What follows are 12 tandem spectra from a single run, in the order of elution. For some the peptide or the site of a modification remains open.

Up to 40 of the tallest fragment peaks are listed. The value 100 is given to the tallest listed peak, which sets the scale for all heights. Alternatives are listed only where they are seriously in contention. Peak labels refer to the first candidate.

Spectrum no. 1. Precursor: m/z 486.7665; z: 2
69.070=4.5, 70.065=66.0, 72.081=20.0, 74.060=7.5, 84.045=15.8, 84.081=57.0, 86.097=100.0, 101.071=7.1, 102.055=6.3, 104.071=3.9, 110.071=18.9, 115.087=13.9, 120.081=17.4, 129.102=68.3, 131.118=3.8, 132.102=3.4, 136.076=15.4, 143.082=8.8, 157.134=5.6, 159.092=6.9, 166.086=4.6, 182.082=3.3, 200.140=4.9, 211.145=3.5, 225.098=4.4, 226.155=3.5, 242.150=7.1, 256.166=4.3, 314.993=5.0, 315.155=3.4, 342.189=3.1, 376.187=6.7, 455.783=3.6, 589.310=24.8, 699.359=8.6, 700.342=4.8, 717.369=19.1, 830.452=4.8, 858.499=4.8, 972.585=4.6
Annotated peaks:
182.082 → y1 +Y
376.187 → y3 +PP
589.310 → y5 +GR
717.369 → y6 +Q
830.452 → y7 +I
143.082 → b2 +AA
256.166 → b3 +I
700.342 → y6-NH3
115.087 → a2
242.150 → int IQ
342.189 → int QGR
70.065 → imm P
84.045 → imm Q-NH3
86.097 → imm L/I
101.071 → imm Q
136.076 → imm Y
Plausible peptides:
- AAIQGRPPY [high, 99%]
Elemental formula: C44H69N13O12; Precursor error: -0.4 ppm; Share of listed intensity explained: 53%; Bonds covered: 5 of 8; Protein: Constitutive coactivator of PPAR-gamma-like protein 1 (FAM120A, Q9NZB2); Residues: 1012-1020; Neutral mass: 971.518 Da

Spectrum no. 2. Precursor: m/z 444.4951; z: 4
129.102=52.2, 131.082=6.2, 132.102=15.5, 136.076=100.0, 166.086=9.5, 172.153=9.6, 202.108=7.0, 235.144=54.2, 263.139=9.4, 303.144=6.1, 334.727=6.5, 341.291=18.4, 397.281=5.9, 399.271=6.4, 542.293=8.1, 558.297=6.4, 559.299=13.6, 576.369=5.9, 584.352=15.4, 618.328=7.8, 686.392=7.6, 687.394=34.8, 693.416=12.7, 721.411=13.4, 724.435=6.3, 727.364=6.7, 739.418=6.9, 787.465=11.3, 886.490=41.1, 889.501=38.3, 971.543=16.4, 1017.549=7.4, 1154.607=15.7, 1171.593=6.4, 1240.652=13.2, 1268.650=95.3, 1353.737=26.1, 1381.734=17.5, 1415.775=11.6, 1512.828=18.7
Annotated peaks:
132.102 → y1 +L
971.543 → y8
1415.775 → y12
1512.828 → y13 +P
559.299 → y14+++ +Y
263.139 → b2 +VY
558.297 → b5-NH3
235.144 → a2
542.293 → int PSKTQ
727.364 → int PLQHHN
136.076 → imm Y
Plausible peptides:
- VYPSKTQPLQHHNLL [fairly high, 90%]
Elemental formula: C81H127N23O22; Precursor error: -0.7 ppm; Share of listed intensity explained: 34%; Bonds covered: 5 of 14; Neutral mass: 1773.951 Da

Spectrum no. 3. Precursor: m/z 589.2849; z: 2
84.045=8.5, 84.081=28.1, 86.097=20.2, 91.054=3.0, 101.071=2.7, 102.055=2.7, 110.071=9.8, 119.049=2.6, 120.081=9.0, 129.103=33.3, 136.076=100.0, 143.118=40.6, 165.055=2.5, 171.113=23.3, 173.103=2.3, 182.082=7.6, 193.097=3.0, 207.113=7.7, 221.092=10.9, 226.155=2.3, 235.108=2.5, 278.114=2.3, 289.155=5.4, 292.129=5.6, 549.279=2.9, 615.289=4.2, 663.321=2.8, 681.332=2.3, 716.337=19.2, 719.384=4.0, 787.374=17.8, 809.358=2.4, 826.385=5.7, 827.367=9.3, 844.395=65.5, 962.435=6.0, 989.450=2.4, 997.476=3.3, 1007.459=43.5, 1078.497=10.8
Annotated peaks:
182.082 → y1 +Y
615.289 → y4 +RYN
716.337 → y5 +T
787.374 → y6 +A
844.395 → y7 +G
1007.459 → y8 +Y
1078.497 → y9 +A
171.113 → b2 +VA
719.384 → b7
278.114 → y2-H2O
826.385 → y7-H2O
827.367 → y7-NH3
989.450 → y8-H2O
143.118 → a2
193.097 → int YG-CO
207.113 → int AY-CO
221.092 → int YG
235.108 → int AY
292.129 → int AYG
136.076 → imm Y
Plausible peptides:
- VAYGATRYNY [high, 99%]
Elemental formula: C54H76N14O16; Precursor error: -1.0 ppm; Share of listed intensity explained: 72%; Bonds covered: 8 of 9; Protein: ATP synthase F(0) complex subunit e, mitochondrial (ATP5ME, P56385); Residues: 23-32; Neutral mass: 1176.555 Da

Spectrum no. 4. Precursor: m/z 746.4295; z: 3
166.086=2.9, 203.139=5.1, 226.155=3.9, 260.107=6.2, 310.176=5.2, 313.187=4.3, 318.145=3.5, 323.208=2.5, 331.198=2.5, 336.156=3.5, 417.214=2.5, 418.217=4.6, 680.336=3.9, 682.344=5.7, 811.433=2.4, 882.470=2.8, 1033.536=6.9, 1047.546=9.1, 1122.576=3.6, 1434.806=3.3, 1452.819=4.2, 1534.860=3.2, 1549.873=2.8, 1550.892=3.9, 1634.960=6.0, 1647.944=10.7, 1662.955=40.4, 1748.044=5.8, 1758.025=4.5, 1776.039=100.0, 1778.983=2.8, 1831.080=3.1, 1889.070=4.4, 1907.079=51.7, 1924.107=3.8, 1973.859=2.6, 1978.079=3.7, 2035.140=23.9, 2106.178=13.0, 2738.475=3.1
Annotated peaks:
203.139 → y2 +AL
331.198 → y3 +Q
226.155 → b2 +KP
323.208 → b3 +P
1452.819 → b13
1549.873 → b14 +P
1662.955 → b15 +L
1776.039 → b16 +L
1907.079 → b17 +M
2035.140 → b18 +Q
2106.178 → b19 +A
313.187 → y3-H2O
1434.806 → b13-H2O
1758.025 → b16-H2O
1889.070 → b17-H2O
1634.960 → a15
1748.044 → a16
260.107 → int MQ
Plausible peptides:
- KPPKPVSKMRMATPLLMQAL [fairly high, 90%]
Elemental formula: C100H177N27O24S3; Precursor error: +2.0 ppm; Share of listed intensity explained: 75%; Bonds covered: 9 of 19; Protein: HLA class II histocompatibility antigen gamma chain (CD74, P04233); Residues: 99-118; Neutral mass: 2236.267 Da

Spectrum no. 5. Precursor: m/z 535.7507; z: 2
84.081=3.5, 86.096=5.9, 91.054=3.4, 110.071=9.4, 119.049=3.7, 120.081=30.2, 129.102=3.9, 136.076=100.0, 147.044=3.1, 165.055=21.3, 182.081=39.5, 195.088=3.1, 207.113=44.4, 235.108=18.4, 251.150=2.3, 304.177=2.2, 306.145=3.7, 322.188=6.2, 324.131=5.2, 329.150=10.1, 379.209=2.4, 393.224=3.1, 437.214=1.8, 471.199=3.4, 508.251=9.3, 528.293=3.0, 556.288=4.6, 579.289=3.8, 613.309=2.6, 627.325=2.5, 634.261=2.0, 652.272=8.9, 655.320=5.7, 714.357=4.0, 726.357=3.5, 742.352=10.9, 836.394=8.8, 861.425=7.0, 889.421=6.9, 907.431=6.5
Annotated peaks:
182.081 → y1 +Y
329.150 → y2 +F
652.272 → y5 +HGE
836.394 → y7 +AL
907.431 → y8 +A
235.108 → b2 +YA
306.145 → b3 +A
556.288 → b5 +LH
613.309 → b6 +G
742.352 → b7 +E
889.421 → b8 +F
634.261 → y5-H2O
207.113 → a2
528.293 → a5
714.357 → a7
861.425 → a8
195.088 → int HG
251.150 → int LH
322.188 → int ALH
324.131 → int HGE
379.209 → int ALHG
393.224 → int AALH
437.214 → int LHGE
471.199 → int HGEF
86.096 → imm L/I
110.071 → imm H
120.081 → imm F
136.076 → imm Y
Plausible peptides:
- YAALHGEFY [high, 99%]
Elemental formula: C52H67N11O14; Precursor error: -0.0 ppm; Share of listed intensity explained: 84%; Bonds covered: 8 of 8; Protein: LIM domain-containing protein 2 (LIMD2, Q9BT23); Residues: 79-87; Neutral mass: 1069.487 Da

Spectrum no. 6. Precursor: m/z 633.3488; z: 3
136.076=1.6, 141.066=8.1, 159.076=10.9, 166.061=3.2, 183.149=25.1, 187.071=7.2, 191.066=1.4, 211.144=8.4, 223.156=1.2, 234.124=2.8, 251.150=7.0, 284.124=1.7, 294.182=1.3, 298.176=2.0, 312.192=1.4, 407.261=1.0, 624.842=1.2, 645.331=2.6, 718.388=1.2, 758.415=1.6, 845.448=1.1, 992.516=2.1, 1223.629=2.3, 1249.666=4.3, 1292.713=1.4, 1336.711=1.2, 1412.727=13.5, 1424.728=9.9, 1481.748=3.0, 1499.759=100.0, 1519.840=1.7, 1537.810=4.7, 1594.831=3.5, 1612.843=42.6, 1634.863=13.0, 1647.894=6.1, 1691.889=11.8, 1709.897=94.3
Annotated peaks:
1223.629 → y11
1336.711 → y12 +I
1647.894 → y15 +PTI
251.150 → b2 +IH
718.388 → b13-NH3++
223.156 → a2
Plausible peptides:
- IHPTIISESFQKALEKG [low, 60%]
- other [low, 40%]
Neutral mass: 1897.025 Da
Looks chimeric with: GEPLSYTRFSLARQVDG (3+, m/z 632.66): b2 187.071, y2 191.066, b3 284.124, y6 645.331, y7 758.415, y8 845.448, y9 992.516, y11 1249.666, y12 1412.727, y13 1499.759, y14 1612.843, y15 1709.897

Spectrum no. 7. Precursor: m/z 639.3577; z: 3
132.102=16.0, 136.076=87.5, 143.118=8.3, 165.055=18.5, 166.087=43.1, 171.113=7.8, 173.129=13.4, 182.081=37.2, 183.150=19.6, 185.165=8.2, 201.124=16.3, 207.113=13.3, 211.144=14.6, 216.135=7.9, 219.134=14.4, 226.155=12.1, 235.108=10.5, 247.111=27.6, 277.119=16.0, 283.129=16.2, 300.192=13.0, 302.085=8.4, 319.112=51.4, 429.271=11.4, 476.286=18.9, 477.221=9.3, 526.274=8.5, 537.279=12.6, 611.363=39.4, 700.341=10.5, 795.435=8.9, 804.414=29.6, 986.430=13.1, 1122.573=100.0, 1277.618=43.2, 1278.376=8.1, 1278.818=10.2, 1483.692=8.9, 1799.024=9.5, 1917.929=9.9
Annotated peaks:
300.192 → y3 +PLA
537.279 → b5
700.341 → b6 +Y
136.076 → imm Y
Plausible peptides:
- HTGQLYSKFLLKAEPLA [low, 60%]
- other [low, 40%]
Neutral mass: 1915.051 Da

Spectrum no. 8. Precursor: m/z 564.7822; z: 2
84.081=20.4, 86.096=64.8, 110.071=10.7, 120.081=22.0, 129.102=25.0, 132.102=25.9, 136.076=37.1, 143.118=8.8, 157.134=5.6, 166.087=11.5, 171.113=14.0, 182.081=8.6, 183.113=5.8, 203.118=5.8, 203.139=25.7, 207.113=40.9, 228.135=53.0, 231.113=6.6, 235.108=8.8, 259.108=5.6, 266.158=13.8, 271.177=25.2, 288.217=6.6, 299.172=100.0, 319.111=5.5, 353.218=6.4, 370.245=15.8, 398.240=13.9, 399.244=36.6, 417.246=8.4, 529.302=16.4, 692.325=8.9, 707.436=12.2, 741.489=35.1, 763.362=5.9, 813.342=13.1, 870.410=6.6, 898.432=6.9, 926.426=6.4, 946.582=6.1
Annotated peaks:
132.102 → y1 +L
203.139 → y2 +A
235.108 → b2 +AY
813.342 → b7
926.426 → b8 +I
207.113 → a2
898.432 → a8
84.081 → imm K-NH3
86.096 → imm L/I
136.076 → imm Y
Plausible peptides:
- AYDGKDYIAL [low, 45%]
- AYDGKDYLAL [low, 45%]
The sequence fits with Ile and with Leu.
Neutral mass: 1127.550 Da

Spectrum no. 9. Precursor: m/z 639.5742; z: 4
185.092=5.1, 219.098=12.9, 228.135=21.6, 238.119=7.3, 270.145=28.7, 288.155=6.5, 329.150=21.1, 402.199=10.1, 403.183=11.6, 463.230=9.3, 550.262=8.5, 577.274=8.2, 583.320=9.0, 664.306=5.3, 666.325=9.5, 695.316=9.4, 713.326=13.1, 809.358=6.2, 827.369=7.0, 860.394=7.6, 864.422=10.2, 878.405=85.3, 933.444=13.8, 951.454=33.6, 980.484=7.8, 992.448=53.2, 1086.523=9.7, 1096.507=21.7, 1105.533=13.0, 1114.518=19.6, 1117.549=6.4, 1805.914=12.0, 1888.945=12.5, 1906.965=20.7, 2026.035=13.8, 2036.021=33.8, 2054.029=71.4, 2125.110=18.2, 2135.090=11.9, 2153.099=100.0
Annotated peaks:
219.098 → y2 +AE
403.183 → y4 +PS
583.320 → b5
980.484 → b8 +YSF
1117.549 → b9 +H
1805.914 → b14
1906.965 → b15 +T
2054.029 → b16 +F
2153.099 → b17 +V
1888.945 → b15-H2O
2036.021 → b16-H2O
2135.090 → b17-H2O
2026.035 → a16
2125.110 → a17
185.092 → int PS
Plausible peptides:
- LPRTDYSFHKFHYLTFVPSAE [fairly high, 90%]
Elemental formula: C122H171N29O32; Precursor error: +1.3 ppm; Share of listed intensity explained: 44%; Bonds covered: 8 of 20; Protein: HLA class II histocompatibility antigen, DP alpha 1 chain (HLA-DPA1, P20036); Residues: 169-189; Neutral mass: 2554.268 Da
Looks chimeric with: SSINPDHLSYF (2+, m/z 640.30): b3 288.155, y2 329.150, b4 402.199, y5 666.325, b8 864.422, y7 878.405, b9 951.454, y8 992.448, y9 1105.533, b10 1114.518

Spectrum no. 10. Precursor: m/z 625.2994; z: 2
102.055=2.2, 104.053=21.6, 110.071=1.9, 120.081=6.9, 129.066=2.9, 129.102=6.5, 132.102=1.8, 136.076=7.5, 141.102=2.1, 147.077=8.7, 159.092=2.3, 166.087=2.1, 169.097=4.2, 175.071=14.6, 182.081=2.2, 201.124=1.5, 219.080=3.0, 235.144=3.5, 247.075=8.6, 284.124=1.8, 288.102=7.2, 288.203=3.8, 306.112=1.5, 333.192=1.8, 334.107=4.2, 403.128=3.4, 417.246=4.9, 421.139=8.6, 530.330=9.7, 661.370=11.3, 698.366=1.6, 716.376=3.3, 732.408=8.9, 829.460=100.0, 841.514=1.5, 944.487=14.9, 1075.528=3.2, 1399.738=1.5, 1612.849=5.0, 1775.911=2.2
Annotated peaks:
132.102 → y1 +L
288.203 → y2 +R
417.246 → y3 +E
530.330 → y4 +L
661.370 → y5 +M
732.408 → y6 +A
829.460 → y7 +P
944.487 → y8 +D
1075.528 → y9 +M
175.071 → b2 +SS
306.112 → b3 +M
421.139 → b4 +D
288.102 → b3-H2O
403.128 → b4-H2O
147.077 → a2
141.102 → int PA-CO
169.097 → int PA
219.080 → int SM
247.075 → int MD
284.124 → int DPA
334.107 → int SMD
698.366 → int PAMLER
102.055 → imm E
104.053 → imm M
Plausible peptides:
- SSMDPAMLERL [high, 99%]
Elemental formula: C51H88N14O18S2; Precursor error: +0.0 ppm; Share of listed intensity explained: 83%; Bonds covered: 9 of 10; Protein: Kinesin-like protein KIF22 (KIF22, Q14807); Residues: 433-443; Neutral mass: 1248.584 Da

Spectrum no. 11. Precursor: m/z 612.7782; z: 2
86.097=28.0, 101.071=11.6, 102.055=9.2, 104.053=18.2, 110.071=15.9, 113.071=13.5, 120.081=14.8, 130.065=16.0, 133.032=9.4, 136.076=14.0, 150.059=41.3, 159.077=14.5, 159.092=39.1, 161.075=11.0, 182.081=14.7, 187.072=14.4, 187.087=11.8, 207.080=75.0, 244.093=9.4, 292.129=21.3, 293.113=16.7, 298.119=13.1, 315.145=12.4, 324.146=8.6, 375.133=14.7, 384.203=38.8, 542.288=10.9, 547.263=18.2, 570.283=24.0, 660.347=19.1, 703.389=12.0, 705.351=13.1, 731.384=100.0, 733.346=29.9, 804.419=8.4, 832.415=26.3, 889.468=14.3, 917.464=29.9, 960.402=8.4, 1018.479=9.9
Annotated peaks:
150.059 → y1 +M
207.080 → y2 +G
384.203 → b3 +FVH
570.283 → b4 +W
733.346 → b5 +Y
832.415 → b6 +V
1018.479 → b8 +GE
375.133 → y4-H2O
960.402 → y8-H2O
542.288 → a4
705.351 → a5
804.419 → a6
159.077 → int GE-CO
187.072 → int GE
244.093 → int GEG
324.146 → int HW
102.055 → imm E
104.053 → imm M
110.071 → imm H
120.081 → imm F
136.076 → imm Y
159.092 → imm W
Plausible peptides:
- FVHWYVGEGM [high, 99%]
Elemental formula: C59H77N13O14S; Precursor error: -1.2 ppm; Share of listed intensity explained: 55%; Bonds covered: 6 of 9; Neutral mass: 1223.542 Da

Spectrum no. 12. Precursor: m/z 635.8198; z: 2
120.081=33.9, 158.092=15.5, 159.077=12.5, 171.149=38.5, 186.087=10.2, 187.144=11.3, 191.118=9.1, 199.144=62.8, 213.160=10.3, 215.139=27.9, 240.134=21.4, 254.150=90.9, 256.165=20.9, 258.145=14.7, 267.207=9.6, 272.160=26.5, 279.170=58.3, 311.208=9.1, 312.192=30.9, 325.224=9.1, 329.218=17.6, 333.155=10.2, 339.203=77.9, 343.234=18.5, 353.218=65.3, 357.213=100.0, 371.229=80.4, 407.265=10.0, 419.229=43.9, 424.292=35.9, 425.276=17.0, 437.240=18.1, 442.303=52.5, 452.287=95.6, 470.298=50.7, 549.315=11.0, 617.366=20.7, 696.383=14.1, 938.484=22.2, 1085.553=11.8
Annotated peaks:
549.315 → y4
696.383 → y5 +F
938.484 → y8 +GNA
1085.553 → y9 +F
186.087 → b2 +NA
333.155 → b3 +F
158.092 → a2
120.081 → imm F
Plausible peptides:
- NAFGNAFLNRF [fairly high, 90%]
Elemental formula: C59H83N17O15; Precursor error: -0.3 ppm; Share of listed intensity explained: 10%; Bonds covered: 4 of 10; Neutral mass: 1269.625 Da

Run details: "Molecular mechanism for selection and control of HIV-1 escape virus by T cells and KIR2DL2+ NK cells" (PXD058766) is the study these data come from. Organisms in this study: Homo sapiens and Human immunodeficiency virus 1. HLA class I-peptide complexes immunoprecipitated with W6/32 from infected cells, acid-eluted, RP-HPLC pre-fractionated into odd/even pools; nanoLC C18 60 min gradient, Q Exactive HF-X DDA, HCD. Recorded for this sample: strain: CD4.221-C*12:02; material: B lymphoblastoid cells; treatment: HIV-1 NL4-3 PolV472A infection; genotype: virus Pol V472A mutant; time: 3 days post infection; extract: HLA class I peptides (W6/32 immunoprecipitation); fraction: even fraction pool. Which protease was used? None; the peptides were measured undigested.